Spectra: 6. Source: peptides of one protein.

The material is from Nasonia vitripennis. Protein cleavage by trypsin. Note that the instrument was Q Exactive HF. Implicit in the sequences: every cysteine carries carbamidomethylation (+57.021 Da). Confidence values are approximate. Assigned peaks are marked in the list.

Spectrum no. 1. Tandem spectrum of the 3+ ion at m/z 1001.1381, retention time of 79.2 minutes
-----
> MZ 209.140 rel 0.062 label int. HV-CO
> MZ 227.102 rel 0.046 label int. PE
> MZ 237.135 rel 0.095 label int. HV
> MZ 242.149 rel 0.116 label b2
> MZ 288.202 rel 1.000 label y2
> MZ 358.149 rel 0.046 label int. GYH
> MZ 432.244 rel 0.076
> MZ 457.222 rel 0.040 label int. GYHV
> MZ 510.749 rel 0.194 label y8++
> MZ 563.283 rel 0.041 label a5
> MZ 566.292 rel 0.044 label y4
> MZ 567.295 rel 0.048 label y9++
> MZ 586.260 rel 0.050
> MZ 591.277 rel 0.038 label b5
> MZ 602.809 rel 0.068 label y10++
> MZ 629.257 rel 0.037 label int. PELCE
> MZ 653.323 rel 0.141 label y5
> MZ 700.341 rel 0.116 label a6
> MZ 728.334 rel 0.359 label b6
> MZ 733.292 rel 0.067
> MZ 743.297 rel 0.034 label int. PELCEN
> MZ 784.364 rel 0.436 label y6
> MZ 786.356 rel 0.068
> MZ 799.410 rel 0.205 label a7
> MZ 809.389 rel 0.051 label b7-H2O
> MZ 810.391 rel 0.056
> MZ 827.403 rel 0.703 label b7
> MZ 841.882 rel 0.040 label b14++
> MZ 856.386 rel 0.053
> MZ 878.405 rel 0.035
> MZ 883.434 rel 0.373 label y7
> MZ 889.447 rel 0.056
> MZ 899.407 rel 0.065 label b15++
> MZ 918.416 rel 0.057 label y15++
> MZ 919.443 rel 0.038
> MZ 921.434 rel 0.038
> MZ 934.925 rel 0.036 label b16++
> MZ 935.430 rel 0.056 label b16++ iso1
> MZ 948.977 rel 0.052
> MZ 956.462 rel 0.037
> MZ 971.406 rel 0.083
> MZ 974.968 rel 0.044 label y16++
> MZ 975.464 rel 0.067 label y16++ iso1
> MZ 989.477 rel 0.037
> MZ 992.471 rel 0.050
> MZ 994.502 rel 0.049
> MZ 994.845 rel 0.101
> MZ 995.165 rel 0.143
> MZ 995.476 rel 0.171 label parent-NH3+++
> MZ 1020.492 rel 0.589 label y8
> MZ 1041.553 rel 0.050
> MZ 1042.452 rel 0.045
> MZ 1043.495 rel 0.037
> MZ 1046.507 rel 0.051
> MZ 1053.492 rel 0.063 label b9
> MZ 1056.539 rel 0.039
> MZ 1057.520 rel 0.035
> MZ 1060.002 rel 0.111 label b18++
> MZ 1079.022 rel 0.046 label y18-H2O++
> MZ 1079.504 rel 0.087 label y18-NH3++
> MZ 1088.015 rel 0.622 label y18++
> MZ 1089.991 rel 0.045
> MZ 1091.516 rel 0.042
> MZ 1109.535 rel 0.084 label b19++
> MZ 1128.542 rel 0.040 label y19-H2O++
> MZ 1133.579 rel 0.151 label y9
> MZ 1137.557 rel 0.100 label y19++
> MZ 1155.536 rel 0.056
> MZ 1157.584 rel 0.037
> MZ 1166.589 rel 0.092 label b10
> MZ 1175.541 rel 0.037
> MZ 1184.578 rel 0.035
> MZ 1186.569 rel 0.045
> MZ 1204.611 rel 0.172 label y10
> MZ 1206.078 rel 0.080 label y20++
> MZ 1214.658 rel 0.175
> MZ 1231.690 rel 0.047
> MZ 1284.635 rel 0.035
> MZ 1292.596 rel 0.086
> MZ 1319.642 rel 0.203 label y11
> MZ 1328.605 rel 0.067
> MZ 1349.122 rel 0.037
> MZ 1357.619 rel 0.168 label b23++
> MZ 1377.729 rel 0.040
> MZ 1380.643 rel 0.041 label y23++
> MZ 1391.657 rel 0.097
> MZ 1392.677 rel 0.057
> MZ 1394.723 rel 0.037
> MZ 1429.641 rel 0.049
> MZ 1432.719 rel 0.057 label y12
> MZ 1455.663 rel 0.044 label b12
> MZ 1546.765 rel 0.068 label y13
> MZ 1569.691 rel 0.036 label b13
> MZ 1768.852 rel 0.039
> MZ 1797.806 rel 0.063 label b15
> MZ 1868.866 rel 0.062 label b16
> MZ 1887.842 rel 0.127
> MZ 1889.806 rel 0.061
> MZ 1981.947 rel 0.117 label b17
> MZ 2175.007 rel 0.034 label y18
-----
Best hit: LQEGYHVPELCENLDAIHVMSYDLR [fairly high]

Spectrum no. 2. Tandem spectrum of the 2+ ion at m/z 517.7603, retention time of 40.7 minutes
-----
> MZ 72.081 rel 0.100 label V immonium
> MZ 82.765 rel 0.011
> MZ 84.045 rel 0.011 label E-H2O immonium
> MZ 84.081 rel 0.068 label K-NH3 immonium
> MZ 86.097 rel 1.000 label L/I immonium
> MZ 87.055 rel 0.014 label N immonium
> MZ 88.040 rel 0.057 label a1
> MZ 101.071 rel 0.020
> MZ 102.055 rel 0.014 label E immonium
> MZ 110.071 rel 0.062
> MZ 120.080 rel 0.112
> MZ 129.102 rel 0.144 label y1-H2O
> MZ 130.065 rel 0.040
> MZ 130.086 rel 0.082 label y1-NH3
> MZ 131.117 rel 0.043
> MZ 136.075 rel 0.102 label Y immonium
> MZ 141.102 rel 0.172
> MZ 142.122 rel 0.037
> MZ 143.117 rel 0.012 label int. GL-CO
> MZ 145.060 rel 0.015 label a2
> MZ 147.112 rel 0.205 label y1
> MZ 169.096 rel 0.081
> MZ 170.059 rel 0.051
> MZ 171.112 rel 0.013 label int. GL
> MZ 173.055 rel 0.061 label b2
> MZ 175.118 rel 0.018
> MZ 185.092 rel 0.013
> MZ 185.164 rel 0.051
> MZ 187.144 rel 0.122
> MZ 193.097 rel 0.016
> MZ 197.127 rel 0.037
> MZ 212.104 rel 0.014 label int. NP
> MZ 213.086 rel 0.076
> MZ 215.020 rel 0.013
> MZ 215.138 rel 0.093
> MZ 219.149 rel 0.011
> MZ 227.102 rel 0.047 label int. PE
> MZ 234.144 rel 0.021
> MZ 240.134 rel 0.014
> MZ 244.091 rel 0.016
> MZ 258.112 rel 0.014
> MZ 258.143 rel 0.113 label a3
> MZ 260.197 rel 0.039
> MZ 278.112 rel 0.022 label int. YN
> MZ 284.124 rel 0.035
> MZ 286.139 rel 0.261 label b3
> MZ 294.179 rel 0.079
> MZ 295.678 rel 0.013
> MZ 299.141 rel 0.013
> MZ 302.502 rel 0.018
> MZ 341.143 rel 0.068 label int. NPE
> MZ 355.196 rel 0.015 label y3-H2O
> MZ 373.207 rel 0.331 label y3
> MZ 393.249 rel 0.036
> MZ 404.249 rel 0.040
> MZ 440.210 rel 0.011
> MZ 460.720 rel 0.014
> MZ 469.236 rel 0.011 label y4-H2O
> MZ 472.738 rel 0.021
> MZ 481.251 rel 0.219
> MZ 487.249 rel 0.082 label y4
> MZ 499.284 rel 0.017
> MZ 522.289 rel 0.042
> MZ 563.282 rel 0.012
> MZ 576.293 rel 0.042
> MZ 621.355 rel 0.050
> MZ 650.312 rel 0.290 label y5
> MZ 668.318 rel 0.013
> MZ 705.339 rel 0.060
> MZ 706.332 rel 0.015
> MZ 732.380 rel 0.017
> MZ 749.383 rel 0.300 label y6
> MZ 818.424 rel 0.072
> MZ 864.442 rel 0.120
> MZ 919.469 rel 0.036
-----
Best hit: DGLVYNPEK [high]
Probable co-eluting peptide: APDQVEVFK (2+, m/z 516.77): b2 169.096, b3 284.124, y2 294.179, y3 393.249, y4 522.289, y5 621.355, y7 864.442

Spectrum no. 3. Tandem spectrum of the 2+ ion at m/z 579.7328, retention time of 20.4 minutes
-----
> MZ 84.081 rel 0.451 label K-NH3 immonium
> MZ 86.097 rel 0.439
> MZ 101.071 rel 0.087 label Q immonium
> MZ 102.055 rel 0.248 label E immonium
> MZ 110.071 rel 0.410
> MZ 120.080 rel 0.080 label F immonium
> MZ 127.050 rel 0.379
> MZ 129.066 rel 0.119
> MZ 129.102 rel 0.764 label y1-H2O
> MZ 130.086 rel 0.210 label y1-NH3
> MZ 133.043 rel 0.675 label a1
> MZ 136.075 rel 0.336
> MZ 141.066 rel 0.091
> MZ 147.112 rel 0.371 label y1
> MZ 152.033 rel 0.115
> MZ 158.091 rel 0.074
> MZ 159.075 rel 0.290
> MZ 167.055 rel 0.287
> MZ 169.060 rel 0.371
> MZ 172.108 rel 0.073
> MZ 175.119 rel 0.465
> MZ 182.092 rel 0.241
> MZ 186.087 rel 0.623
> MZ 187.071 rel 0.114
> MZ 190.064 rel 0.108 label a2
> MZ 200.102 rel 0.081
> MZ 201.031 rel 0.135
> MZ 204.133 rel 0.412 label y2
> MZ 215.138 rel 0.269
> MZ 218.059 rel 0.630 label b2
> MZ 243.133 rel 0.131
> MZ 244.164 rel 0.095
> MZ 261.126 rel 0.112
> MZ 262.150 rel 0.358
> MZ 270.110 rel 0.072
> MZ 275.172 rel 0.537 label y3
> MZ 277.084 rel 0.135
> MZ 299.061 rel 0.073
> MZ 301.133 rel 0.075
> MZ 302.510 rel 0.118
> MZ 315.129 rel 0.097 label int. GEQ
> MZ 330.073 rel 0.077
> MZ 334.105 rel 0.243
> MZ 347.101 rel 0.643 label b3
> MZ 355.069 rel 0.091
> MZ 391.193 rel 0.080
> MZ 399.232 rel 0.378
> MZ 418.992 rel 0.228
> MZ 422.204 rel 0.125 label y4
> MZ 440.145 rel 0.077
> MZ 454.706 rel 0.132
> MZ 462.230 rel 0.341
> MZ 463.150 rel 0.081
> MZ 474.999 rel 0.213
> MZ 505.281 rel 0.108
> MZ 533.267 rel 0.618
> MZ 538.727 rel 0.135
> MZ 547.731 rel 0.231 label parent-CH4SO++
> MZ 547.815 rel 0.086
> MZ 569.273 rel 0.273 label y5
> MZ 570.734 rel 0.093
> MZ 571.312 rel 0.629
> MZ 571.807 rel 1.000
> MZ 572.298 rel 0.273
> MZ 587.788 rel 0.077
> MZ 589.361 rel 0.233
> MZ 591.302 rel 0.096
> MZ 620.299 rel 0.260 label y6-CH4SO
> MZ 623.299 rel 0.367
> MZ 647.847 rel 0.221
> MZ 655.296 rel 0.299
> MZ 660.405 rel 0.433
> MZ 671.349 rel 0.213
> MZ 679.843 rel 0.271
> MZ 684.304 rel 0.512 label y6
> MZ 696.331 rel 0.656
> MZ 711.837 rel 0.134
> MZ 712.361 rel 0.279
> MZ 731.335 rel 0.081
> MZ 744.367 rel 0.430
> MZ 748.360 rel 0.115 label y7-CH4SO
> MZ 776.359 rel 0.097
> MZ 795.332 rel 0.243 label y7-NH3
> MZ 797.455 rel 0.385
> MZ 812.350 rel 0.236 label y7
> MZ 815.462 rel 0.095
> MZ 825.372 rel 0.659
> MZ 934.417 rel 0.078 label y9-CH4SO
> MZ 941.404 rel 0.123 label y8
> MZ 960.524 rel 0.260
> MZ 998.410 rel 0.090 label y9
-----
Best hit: CGEQDFM[Oxidation]AGK [high]
Probable co-eluting peptide: DAM[Oxidation]EYAAESR (2+, m/z 579.74): y1 175.119, b2 187.071, y2 262.150, b3 334.105, y3 391.193, y4 462.230, b4 463.150, y5 533.267, y6 696.331, y7 825.372

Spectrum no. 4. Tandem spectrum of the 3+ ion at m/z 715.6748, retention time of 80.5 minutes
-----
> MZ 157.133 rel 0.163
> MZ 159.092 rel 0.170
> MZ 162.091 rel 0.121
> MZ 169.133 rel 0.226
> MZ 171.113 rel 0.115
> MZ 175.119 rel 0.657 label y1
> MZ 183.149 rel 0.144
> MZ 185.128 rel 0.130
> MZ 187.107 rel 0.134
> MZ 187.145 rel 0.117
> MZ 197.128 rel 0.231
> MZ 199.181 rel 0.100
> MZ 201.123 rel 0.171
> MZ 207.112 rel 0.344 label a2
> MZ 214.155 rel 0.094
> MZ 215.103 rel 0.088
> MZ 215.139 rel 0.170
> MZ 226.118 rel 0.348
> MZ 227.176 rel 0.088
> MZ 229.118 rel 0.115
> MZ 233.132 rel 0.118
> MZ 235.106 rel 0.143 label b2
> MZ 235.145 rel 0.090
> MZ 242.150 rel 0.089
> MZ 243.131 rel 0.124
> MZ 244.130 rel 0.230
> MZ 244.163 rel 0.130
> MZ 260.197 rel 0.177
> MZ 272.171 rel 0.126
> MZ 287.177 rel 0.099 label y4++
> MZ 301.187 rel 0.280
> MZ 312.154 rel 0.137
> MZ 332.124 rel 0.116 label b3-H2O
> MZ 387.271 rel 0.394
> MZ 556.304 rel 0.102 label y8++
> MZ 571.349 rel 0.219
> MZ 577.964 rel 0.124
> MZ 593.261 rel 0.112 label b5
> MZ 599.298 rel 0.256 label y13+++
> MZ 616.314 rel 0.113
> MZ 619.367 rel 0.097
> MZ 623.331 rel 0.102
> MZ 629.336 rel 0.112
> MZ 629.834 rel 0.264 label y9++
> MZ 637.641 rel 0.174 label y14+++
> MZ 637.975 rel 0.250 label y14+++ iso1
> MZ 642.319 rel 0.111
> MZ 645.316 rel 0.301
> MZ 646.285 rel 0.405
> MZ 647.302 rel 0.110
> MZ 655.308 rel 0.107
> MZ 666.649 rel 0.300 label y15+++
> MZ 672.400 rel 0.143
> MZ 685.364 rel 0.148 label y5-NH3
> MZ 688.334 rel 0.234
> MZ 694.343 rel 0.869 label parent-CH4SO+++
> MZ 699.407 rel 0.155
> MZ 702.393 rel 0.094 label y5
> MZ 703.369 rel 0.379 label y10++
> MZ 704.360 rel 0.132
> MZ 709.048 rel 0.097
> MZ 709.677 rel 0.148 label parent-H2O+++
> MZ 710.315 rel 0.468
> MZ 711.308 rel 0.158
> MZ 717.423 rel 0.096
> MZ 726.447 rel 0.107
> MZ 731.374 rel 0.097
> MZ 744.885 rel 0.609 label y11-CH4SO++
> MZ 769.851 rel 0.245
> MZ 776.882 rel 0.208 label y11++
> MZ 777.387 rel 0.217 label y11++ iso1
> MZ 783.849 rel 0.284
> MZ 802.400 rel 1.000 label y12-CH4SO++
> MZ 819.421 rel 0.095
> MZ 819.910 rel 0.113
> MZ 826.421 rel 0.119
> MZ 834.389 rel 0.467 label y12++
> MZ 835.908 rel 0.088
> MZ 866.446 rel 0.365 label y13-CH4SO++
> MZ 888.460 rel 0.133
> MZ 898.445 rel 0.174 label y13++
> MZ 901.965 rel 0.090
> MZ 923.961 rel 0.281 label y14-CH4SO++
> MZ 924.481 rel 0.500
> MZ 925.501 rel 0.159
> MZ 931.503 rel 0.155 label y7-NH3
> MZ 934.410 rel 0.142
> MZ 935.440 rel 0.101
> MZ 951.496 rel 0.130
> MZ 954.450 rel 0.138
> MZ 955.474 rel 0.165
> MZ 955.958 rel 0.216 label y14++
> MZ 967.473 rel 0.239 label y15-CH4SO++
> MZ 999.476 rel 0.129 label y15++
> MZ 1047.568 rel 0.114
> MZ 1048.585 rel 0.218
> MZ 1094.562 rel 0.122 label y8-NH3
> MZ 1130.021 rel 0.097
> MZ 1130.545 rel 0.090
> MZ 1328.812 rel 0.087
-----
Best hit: FSDKDM[Oxidation]FFYFVEELRR [high]

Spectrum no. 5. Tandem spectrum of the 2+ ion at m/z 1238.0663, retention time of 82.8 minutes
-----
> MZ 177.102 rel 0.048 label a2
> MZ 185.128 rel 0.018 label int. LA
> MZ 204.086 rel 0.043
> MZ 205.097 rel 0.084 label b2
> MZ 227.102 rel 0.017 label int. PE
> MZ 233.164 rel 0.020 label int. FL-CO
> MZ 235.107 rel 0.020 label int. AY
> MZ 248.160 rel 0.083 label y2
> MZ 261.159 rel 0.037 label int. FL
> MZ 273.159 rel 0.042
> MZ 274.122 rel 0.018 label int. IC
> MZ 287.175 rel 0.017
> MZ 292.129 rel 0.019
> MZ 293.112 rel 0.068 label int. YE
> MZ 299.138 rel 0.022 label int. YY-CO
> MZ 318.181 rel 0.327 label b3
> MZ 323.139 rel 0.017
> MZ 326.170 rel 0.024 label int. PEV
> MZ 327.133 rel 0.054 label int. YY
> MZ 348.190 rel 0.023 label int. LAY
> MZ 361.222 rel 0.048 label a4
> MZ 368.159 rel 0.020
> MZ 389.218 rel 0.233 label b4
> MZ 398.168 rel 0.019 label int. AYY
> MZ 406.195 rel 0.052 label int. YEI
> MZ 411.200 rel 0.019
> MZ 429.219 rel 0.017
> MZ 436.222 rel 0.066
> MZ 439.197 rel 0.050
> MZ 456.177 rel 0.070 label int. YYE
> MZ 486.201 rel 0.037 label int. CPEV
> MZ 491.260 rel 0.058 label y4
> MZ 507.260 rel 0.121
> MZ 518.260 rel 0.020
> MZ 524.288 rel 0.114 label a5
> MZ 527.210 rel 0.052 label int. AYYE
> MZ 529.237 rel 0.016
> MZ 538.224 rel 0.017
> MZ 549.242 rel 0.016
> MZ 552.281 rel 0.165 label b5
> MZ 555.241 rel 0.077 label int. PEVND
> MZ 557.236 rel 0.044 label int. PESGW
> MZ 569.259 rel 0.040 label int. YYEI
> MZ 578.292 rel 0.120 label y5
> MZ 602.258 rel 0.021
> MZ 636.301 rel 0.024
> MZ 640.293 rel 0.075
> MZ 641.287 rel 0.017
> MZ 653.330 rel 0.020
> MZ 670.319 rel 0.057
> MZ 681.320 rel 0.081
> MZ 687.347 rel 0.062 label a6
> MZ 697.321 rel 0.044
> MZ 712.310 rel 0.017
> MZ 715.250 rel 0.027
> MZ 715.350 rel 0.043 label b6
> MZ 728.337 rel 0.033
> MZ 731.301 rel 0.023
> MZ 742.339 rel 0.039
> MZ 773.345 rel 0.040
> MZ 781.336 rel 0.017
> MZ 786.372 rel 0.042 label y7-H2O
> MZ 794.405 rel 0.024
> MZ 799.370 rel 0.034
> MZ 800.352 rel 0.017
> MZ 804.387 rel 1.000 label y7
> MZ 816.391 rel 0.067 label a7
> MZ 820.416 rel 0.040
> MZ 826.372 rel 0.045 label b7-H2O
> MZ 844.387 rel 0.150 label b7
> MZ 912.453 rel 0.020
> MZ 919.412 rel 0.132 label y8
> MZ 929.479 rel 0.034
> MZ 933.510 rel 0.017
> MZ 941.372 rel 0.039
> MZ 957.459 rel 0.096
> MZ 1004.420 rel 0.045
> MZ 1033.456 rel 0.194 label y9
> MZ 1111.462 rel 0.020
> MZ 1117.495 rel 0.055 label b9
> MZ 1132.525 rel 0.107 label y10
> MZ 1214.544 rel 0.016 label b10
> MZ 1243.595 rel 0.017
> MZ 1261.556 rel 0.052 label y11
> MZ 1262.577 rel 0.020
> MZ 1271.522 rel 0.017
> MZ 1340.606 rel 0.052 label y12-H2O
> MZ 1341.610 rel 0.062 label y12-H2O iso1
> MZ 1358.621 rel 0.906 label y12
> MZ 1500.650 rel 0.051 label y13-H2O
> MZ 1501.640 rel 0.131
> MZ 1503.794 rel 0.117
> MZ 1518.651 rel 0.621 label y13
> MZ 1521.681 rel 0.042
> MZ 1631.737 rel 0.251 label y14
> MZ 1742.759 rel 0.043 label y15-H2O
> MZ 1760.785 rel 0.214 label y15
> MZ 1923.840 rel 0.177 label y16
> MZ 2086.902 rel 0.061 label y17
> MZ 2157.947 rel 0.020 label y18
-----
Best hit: GFLAYYEICPEVNDPESGWTK [high]

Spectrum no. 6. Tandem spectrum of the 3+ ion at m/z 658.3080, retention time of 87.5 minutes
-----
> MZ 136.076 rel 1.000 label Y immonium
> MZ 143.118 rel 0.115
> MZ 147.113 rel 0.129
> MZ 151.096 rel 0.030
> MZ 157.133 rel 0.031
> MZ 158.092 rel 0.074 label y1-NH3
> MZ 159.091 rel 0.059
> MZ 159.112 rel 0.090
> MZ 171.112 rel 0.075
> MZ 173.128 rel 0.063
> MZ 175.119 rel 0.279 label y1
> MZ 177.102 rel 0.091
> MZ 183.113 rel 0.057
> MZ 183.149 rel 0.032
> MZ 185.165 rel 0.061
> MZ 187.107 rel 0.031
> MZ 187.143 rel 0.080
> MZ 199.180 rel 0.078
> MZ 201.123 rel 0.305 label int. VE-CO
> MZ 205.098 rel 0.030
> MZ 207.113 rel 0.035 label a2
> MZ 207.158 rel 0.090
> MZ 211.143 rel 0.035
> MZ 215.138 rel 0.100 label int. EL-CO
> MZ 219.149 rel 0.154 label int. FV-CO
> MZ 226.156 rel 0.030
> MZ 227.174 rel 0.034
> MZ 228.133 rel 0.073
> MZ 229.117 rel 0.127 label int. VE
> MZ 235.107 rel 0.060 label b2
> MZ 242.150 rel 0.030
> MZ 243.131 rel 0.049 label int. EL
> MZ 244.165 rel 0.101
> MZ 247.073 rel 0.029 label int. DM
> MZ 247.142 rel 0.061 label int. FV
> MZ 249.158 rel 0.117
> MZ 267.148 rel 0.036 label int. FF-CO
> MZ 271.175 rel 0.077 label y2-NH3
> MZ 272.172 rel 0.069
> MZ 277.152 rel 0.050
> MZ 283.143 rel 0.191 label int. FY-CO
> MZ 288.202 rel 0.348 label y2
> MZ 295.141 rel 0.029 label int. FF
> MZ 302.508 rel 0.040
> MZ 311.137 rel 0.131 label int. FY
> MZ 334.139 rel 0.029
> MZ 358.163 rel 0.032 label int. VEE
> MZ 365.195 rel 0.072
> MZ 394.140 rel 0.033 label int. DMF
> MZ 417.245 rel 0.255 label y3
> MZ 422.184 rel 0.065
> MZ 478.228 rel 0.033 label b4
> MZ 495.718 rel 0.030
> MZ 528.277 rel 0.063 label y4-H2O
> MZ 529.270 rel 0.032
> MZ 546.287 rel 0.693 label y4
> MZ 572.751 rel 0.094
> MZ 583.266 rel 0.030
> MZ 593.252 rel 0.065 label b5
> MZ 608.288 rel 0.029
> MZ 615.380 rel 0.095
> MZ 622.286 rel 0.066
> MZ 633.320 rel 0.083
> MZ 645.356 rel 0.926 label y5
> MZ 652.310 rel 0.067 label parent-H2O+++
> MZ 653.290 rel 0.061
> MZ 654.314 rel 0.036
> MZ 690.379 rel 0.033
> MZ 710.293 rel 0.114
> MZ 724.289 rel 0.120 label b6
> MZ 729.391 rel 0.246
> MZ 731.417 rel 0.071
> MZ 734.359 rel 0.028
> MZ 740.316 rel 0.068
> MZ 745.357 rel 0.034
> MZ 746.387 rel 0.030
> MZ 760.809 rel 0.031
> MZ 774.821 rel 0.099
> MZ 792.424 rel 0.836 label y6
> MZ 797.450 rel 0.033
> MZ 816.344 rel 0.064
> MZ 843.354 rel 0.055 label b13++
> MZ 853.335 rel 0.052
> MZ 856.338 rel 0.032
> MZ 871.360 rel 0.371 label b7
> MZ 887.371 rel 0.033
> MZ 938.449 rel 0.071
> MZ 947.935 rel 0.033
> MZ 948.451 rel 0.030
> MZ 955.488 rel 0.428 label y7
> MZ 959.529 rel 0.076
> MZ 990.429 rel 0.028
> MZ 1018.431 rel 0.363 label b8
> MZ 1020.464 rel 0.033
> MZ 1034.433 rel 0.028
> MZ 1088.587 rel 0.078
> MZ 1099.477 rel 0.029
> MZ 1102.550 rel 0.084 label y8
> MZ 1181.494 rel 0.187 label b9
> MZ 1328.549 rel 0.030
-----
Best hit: FSDKDMFFYFVEELR [high]

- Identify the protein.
  chitinase (100117528, A0A7M7H4J2).

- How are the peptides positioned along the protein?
  FSDKDMFFYFVEELR (163-177), FSDKDMFFYFVEELRR (163-178), LQEGYHVPELCENLDAIHVMSYDLR (200-224), GFLAYYEICPEVNDPESGWTK (312-332), CGEQDFMAGK (486-495), DGLVYNPEK (515-523).

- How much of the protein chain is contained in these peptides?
  81 of 538 amino acid residues (15%).